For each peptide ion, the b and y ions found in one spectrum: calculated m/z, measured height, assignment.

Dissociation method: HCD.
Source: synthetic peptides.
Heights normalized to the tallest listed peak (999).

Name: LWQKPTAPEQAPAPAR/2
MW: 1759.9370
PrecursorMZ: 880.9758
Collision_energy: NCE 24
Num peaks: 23
175.119 20 y1+
300.171 210 b2+
343.209 20 y3+
428.229 280 b3+
511.299 50 y5+
556.324 70 b4+
582.336 20 y6+
603.317 30 y12++
653.377 20 b5+
667.365 170 y13++
710.394 30 y7+
731.394 110 y14++
754.425 20 b6+
824.434 50 y15++
825.462 110 b7+
936.490 240 y9+
1007.527 40 y10+
1108.575 40 y11+
1205.627 999 y12+
1250.653 20 b11+
1333.722 70 y13+
1418.743 10 b13+
1461.781 20 y14+

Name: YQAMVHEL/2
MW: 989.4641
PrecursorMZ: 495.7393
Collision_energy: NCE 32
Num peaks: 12
132.102 140 y1+
261.145 40 y2+
292.129 480 b2+
314.660 20 y5++
363.166 140 b3+
398.203 999 y3+
494.207 20 b4+
497.272 210 y4+
593.275 20 b5+
628.312 150 y5+
699.349 709 y6+
827.408 60 y7+

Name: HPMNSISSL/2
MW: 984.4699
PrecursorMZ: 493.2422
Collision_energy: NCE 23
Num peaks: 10
110.071 70 H immonium
132.102 719 y1+
219.134 979 y2+
306.166 430 y3+
340.663 140 b6++
384.179 290 b7++
567.234 370 b5+
680.318 999 b6+
767.350 769 b7+
854.383 559 b8+

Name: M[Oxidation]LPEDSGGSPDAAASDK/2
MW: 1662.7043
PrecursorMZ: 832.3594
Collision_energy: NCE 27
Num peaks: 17
147.113 10 y1+
261.127 120 b2+
349.172 30 y3+
420.209 40 y4+
491.246 10 y5+
562.283 30 y6+
602.249 20 b5+
702.300 999 y15++
758.842 10 y16++
774.363 100 y8+
861.395 30 y9+
918.416 20 y10+
975.438 80 y11+
1062.470 70 y12+
1177.497 90 y13+
1306.539 40 y14+
1403.592 350 y15+

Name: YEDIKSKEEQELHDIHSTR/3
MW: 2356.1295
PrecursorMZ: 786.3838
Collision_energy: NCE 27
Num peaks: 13
293.113 200 b2+
408.140 599 b3+
433.217 200 y7++
489.759 200 y8++
613.342 200 y5+
728.369 400 y6+
747.353 200 y12++
815.391 200 b13++
854.916 999 y14++
865.427 400 y7+
872.905 200 b14++
918.964 599 y15++
1033.019 400 y17++

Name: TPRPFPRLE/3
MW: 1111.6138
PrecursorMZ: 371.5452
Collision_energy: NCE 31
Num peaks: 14
148.060 30 y1+
178.108 30 b3++
226.634 20 b4++
257.653 30 y4++
261.145 20 y2+
355.209 120 b3+
379.713 10 y6++
417.246 60 y3+
457.764 100 y7++
483.288 10 b8++
506.290 999 y8++
514.298 480 y4+
661.367 40 y5+
758.420 390 y6+

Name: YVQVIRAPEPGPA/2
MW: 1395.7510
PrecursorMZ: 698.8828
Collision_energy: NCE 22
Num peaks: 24
187.108 340 y2+
244.129 50 y3+
263.139 140 b2+
341.182 999 y4+
391.198 310 b3+
470.225 10 y5+
490.266 170 b4+
528.795 10 b9++
567.277 120 y6+
567.817 260 y11++
577.322 20 b10++
603.350 60 b5+
605.833 30 b11++
617.351 10 y12++
638.314 100 y7+
654.359 40 b12++
759.451 100 b6+
794.416 240 y8+
830.488 130 b7+
907.500 250 y9+
1006.568 200 y10+
1056.584 569 b9+
1134.627 140 y11+
1210.658 100 b11+

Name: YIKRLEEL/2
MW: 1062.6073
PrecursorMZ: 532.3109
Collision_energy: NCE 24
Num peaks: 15
132.102 60 y1+
261.145 80 y2+
277.155 270 b2+
394.237 250 y6++
402.242 120 b6++
450.779 140 y7++
466.764 829 b7++
503.271 40 y4+
561.351 70 b4+
659.372 190 y5+
674.435 50 b5+
787.467 999 y6+
803.477 280 b6+
900.551 100 y7+
932.520 80 b7+